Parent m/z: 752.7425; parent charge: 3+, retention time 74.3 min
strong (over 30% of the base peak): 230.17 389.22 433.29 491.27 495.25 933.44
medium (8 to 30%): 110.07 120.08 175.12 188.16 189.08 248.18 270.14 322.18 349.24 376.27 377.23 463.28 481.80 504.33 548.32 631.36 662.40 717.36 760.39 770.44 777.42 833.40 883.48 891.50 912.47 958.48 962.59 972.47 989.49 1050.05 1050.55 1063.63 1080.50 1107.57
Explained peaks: 376.27 y1, 433.29 y2, 548.32 y3, 962.59 y5, 481.80 y5++, 1063.63 y6, 662.40 y8++, 883.48 y12++, 377.23 b1, 491.27 b2, 717.36 b4, 933.44 b6, 1080.50 b7, 912.47 b12++, 349.24 a1, 463.28 a2, 631.36 internal-TGK(tmt)D, 120.08 Imm-F, 230.17 tag ion
Possible sequences:
  (tmt)-FNPETDFLTGK(tmt)DGK(tmt) (near certain)
Chemical formula: C94[13C]12H165N20[15N]3O30 | Intensity explained: 57% | Cleavages seen: 10 of 13 | Protein: Aconitate hydratase, mitochondrial (Aco2, Q99KI0) | Location: 507-520 | Precursor neutral mass: 2255.206 Da

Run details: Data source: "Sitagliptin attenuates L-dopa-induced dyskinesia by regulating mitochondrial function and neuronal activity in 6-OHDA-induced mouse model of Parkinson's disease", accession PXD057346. The analysed material came from Mus musculus. Sample conditions: run type: fraction series; material: striatum; mixed conditions: vehicle + L-dopa and sitagliptin + L-dopa; fraction: fraction 07. The protein sample was treated with trypsin for digestion. Setup: Orbitrap Exploris 240, HCD.